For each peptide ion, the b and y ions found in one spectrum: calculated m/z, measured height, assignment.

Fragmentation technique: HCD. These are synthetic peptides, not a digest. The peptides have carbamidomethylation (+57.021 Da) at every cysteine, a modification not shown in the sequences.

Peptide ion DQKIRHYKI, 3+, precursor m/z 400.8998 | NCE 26
132.102 321 y1
244.093 178 b2
260.197 71 y2
358.714 166 y5²⁺
389.720 59 b6²⁺
415.256 321 y6²⁺
423.260 71 y3
471.251 143 b7²⁺
479.303 999 y7²⁺
535.299 630 b8²⁺
543.333 143 y8²⁺
641.373 59 b5
716.420 59 y5
778.432 83 b6
941.495 48 b7

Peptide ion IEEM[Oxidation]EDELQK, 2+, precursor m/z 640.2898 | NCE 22
147.113 280 y1
243.134 979 b2
275.171 140 y2
372.177 200 b3
388.255 130 y3
454.705 40 y7²⁺
517.298 140 y4
519.226 809 y8²⁺
583.748 320 y9²⁺
632.325 200 y5
648.255 70 b5
761.368 270 y6
763.281 80 b6
892.324 90 b7
908.403 310 y7
1005.408 80 b8
1037.446 999 y8
1133.467 140 b9
1166.488 230 y9

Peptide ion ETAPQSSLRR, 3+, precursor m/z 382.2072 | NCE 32
175.119 140 y1
266.172 10 y4²⁺
309.688 160 y5²⁺
373.717 320 y6²⁺
422.243 999 y7²⁺
457.762 320 y8²⁺
508.286 60 y9²⁺
618.368 60 y5
746.427 40 y6

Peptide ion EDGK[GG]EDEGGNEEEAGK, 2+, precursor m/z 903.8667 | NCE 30
147.113 140 y1
204.134 539 y2
275.171 749 y3
404.214 390 y4
533.257 290 y5
544.236 270 b4
662.299 210 y6
673.279 160 b5
753.321 230 y13²⁺
776.342 100 y7
781.832 589 y14²⁺
788.306 130 b6
833.364 300 y8
890.385 999 y9
917.348 120 b7
1019.428 599 y10
1134.455 819 y11
1263.497 799 y12

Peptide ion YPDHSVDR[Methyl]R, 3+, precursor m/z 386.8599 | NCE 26
173.121 90 y2²⁺
175.119 30 y1
230.635 20 y3²⁺
261.123 10 b2
323.685 40 y5²⁺
345.236 80 y2
392.215 519 y6²⁺
449.728 320 y7²⁺
498.254 999 y8²⁺

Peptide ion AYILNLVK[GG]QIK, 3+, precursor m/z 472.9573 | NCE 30
147.113 240 y1
235.108 420 b2
260.197 120 y2
315.700 50 y4²⁺
348.192 110 b3
365.235 50 y5²⁺
388.255 110 y3
421.777 50 y6²⁺
461.276 30 b4
478.798 80 y7²⁺
535.340 160 y8²⁺
575.319 80 b5
591.882 60 y9²⁺
630.393 999 y4
688.403 100 b6
729.462 579 y5
842.546 290 y6
956.589 529 y7
1069.673 150 y8

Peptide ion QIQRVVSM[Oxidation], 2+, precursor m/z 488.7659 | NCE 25
166.053 430 y1
242.150 90 b2
253.085 999 y2
313.193 20 b5²⁺
352.154 100 y3
362.727 10 b6²⁺
368.195 30 y6²⁺
424.737 20 y7²⁺
451.222 20 y4
526.310 20 b4
607.323 140 y5
625.378 80 b5
724.446 370 b6
735.382 500 y6
811.478 120 b7
848.466 50 y7

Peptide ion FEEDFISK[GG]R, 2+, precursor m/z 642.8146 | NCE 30
175.119 150 y1
277.118 679 b2
382.724 30 y5²⁺
406.161 110 b3
417.257 100 y2
504.289 899 y3
504.759 50 y7²⁺
521.188 180 b4
617.373 649 y4
668.256 70 b5
764.441 519 y5
879.468 569 y6
1008.511 999 y7
1137.553 140 y8

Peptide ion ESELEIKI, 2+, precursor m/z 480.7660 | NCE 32
132.102 180 y1
217.082 130 b2
260.197 999 y2
308.207 30 y5²⁺
346.124 70 b3
373.281 360 y3
459.209 80 b4
502.324 410 y4
588.251 20 b5
615.408 320 y5
701.335 20 b6
744.450 140 y6
831.482 80 y7

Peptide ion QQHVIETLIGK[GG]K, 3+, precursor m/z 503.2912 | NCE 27
147.113 70 y1
257.124 20 b2
280.182 140 y4²⁺
303.672 30 b5²⁺
336.724 40 y5²⁺
368.193 90 b6²⁺
387.248 20 y6²⁺
389.251 180 y2
394.183 60 b3
418.717 170 b7²⁺
446.272 929 y3
493.252 120 b4
531.801 10 b9²⁺
559.356 999 y4
606.336 90 b5
626.375 40 y10²⁺
672.440 190 y5
681.380 20 b11²⁺
735.378 120 b6
773.488 140 y6
836.426 240 b7
902.531 100 y7
949.510 130 b8
1015.615 10 y8